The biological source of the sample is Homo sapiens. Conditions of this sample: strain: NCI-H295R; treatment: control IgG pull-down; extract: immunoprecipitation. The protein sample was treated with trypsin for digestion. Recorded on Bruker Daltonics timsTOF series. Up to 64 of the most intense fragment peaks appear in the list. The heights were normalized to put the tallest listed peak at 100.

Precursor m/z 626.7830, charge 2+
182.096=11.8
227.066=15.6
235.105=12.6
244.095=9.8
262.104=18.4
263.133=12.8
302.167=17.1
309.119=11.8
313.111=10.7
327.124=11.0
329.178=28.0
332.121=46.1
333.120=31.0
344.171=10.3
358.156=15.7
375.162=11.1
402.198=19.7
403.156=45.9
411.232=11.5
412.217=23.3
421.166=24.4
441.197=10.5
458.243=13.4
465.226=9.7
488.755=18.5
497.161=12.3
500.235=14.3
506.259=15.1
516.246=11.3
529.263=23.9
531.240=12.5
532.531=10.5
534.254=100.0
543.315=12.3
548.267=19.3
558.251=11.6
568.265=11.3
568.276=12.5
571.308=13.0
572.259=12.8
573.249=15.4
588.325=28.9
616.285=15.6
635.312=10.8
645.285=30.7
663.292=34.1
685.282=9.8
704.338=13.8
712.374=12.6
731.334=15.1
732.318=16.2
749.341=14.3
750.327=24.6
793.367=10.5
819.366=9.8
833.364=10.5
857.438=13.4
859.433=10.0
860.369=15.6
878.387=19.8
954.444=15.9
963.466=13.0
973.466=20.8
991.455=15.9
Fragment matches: 235.11 = a2 | 244.10 = y2-18 | 262.10 = y2 | 329.18 = internal SQL | 332.12 = b3-18 | 358.16 = y3-17 | 403.16 = b4-18 | 421.17 = b4 | 506.26 = a5 | 516.25 = b5-18 | 534.25 = b5 | 572.26 = y5-18 | 573.25 = y5-17 | 645.29 = b6-18 | 663.29 = b6 | 732.32 = b7-18 | 750.33 = b7 | 860.37 = b8-18 | 878.39 = b8 | 973.47 = b9-18 | 991.46 = b9
First choice: DFSALESQLQD
Match probability: 99%
Elemental formula: C53H81N13O22 | Error: -8.3 ppm | Bond coverage: 6 of 10 | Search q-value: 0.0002 | From protein: Myosin-9 (MYH9, P35579) | Taxon: Homo sapiens | Observed mass: 1251.551 Da | Peptide ends: one end was not made by the enzyme